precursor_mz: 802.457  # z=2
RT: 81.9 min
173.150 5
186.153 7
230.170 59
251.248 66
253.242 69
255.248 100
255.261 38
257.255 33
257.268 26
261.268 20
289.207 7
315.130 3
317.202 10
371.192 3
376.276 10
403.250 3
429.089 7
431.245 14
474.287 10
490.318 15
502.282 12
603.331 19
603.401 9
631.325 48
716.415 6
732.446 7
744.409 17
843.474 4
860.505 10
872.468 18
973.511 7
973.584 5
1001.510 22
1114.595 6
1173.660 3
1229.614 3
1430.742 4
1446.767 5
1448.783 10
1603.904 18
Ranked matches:
#1 (tmt)-SNAEIQEINK(tmt), 99%
Modified residues: a TMT 6/10/11-plex tag on the N-terminus and a TMT 6/10/11-plex tag on K10
Calculated monoisotopic mass: 1602.8983 Da
Share of listed intensity explained: 47%
Bond coverage: 9 of 9
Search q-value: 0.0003
Protein's organism: Cyprinodon variegatus
Measured neutral mass: 1602.899 Da
Labelled peaks:
173.150 5 <n/a>
186.153 7 <n/a>
230.170 59 <cleaved tag>
251.248 66 <n/a>
253.242 69 <n/a>
255.248 100 <n/a>
255.261 38 <n/a>
257.255 33 <n/a>
257.268 26 <n/a>
261.268 20 <n/a>
289.207 7 <a1>
315.130 3 <internal-NAE>
317.202 10 <b1>
371.192 3 <internal-EIQ>
376.276 10 <y1>
403.250 3 <a2>
429.089 7 <n/a>
431.245 14 <b2>
474.287 10 <a3>
490.318 15 <y2>
502.282 12 <b3>
603.331 19 <a4>
603.401 9 <y3>
631.325 48 <b4>
716.415 6 <a5>
732.446 7 <y4>
744.409 17 <b5>
843.474 4 <y5-NH3>
860.505 10 <y5>
872.468 18 <b6>
973.511 7 <a7>
973.584 5 <y6>
1001.510 22 <b7>
1114.595 6 <b8>
1173.660 3 <y8>
1229.614 3 <n/a>
1430.742 4 <n/a>
1446.767 5 <n/a>
1448.783 10 <n/a>
1603.904 18 <parent>

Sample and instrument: The analysed material came from Cyprinodon variegatus. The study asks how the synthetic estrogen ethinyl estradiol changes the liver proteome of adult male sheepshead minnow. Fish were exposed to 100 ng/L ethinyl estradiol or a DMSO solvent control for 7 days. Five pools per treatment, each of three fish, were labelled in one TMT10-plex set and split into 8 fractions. Conditions of this sample: run type: fraction series; material: liver; sex: male; TMT mix: 5 ethinyl estradiol 100 ng/L pools and 5 solvent control (DMSO) pools; time: 7 days exposure. The proteins underwent trypsin digestion. MS instrument: LTQ Orbitrap Elite.